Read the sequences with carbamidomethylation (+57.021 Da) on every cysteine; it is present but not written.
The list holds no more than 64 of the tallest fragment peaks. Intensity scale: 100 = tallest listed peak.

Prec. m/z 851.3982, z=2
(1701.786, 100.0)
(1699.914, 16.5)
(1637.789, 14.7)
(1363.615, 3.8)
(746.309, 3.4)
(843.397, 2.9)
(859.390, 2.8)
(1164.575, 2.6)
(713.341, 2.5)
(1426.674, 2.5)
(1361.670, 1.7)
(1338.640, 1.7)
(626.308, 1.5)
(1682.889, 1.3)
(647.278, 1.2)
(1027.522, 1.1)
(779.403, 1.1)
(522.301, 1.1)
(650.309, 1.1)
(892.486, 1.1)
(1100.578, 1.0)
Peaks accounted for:
  522.301 y4
  843.397 y7 +SM(ox)S
  1027.522 y9 +AI
  1164.575 y10 +H
  626.308 y11++ +S
  1338.640 y12 +S
  713.341 y13++ +S
  746.309 b7
  859.390 b8 +I
  779.403 y7-CH4SO
  892.486 y8-CH4SO
  1100.578 y10-CH4SO
  1361.670 y13-CH4SO
  1701.786 prec
Interpretation: FESSSHAISM(ox)SAYLR
Est. probability: 90%
Next best: none close
PTMs: oxidation on M10; Elemental formula: C73H112N20O25S; Calculated monoisotopic mass: 1700.7828 Da; Intensity explained: 75%; Bonds covered: 8 of 14; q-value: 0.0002; Protein's organism: Mus musculus; Stretches of unproven order: F1-E2, S9-S11, A12-R15

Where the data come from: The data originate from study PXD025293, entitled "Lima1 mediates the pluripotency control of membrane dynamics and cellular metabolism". The sample derives from Mus musculus. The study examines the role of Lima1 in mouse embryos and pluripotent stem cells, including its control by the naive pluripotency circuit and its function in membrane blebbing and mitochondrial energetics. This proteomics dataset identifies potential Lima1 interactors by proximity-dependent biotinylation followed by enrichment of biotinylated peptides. Sample details: treatment: proximity-dependent biotinylation of Lima1 interactors; extract: anti-biotin antibody enrichment of biotinylated peptides. The sample was digested using trypsin. Acquired on timsTOF Pro. The software merged each recognised isotope cluster into one peak at charge 1.